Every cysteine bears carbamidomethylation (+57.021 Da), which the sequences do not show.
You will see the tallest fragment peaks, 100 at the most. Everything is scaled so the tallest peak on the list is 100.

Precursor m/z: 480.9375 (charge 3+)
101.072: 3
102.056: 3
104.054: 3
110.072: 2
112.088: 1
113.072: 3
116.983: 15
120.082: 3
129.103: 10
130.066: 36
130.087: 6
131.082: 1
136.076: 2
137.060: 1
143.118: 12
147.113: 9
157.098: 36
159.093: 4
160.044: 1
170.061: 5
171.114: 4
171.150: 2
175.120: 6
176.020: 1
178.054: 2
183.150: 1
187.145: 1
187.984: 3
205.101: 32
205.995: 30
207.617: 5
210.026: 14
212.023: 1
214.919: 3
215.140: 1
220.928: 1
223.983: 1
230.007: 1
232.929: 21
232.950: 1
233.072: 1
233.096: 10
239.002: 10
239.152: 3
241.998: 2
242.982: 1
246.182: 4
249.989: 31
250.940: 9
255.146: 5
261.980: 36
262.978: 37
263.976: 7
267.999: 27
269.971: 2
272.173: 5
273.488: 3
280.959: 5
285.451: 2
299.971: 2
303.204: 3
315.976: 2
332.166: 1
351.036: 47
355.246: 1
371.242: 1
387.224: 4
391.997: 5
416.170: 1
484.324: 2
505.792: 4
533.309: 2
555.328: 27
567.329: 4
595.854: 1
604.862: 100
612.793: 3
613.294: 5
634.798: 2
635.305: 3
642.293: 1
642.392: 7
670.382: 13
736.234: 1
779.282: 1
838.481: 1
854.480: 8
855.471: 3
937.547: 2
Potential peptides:
1) TMVVRPDGTLVPR (confidence 99%)
Elemental formula: C62H109N19O18S; Calculated monoisotopic mass: 1439.7919 Da; Precursor error: -0.8 ppm; Matched intensity: 30%; Bond coverage: 10 of 12; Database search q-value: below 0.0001; Observed mass: 1439.791 Da; Order taken from the database: P6-D7, G8-T9
Fragment ions:
604.862,y11++
205.101,a2
555.328,y10++
670.382,y12++
233.096,b2
854.480,y8
642.392,y6
175.120,y1
272.173,y2
255.146,y2-NH3
505.792,y9++
104.054,immonium M
484.324,y4
112.088,immonium R-NH3
371.242,y3
355.246,VVR internal
595.854,y11-H2O++
332.166,b3

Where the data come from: The protease here was trypsin. Analysis was carried out on Q Exactive.